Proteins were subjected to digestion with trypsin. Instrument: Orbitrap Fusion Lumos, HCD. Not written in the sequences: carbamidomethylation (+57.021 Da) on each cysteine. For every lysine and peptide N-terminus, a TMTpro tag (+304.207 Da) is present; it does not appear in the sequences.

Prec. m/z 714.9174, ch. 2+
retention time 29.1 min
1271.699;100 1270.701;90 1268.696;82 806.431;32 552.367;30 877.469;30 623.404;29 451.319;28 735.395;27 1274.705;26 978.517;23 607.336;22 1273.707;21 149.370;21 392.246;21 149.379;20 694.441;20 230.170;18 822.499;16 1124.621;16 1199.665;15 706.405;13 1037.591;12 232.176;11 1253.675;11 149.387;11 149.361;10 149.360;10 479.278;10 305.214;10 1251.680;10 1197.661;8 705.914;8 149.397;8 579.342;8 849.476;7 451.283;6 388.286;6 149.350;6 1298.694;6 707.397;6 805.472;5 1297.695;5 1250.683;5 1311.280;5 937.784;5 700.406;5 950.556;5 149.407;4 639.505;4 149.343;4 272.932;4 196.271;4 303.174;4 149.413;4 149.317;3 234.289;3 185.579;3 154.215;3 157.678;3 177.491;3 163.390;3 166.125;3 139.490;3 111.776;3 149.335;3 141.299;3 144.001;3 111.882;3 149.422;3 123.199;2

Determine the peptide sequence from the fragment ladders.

Precursor m/z 714.9174 at 2+ works out to 1427.820 Da neutral mass.

y series, read from the C-terminus, starting from water plus a proton (19.018):
y1 451.319: +432.301 = K(+304.21)
y2 552.367: +101.048 = T
y3 623.404: +71.037 = A
y4 694.441: +71.037 = A
y5 822.499: +128.058 = Q
y6 950.556: +128.057 = Q
y7 1037.591: +87.035 = S
Step from the last y ion to MH+: 391.24 = S with the terminal +304.21

Beginning at a proton (1.007), read the b ions from the N-terminus:
b1 392.246: +391.239 = S with the terminal +304.21
b2 479.278: +87.032 = S
b3 607.336: +128.058 = Q
b4 735.395: +128.059 = Q
b5 806.431: +71.036 = A
b6 877.469: +71.038 = A
b7 978.517: +101.048 = T
Last b -> MH+ - H2O (whole peptide): 432.30 = K(+304.21)

matched_peptide = SSQQAATK; calculated_mass = 1427.823 Da.

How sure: 99%
Marked peaks: 451.319 = y1; 552.367 = y2; 623.404 = y3; 694.441 = y4; 822.499 = y5; 950.556 = y6; 1037.591 = y7; 392.246 = b1; 479.278 = b2; 607.336 = b3; 735.395 = b4; 806.431 = b5; 877.469 = b6; 978.517 = b7; 805.472 = y5-NH3; 451.283 = a2; 579.342 = a3; 707.397 = a4; 849.476 = a6; 705.914 = precursor-H2O^2+; 706.405 = precursor-NH3^2+; 305.214 = whole tag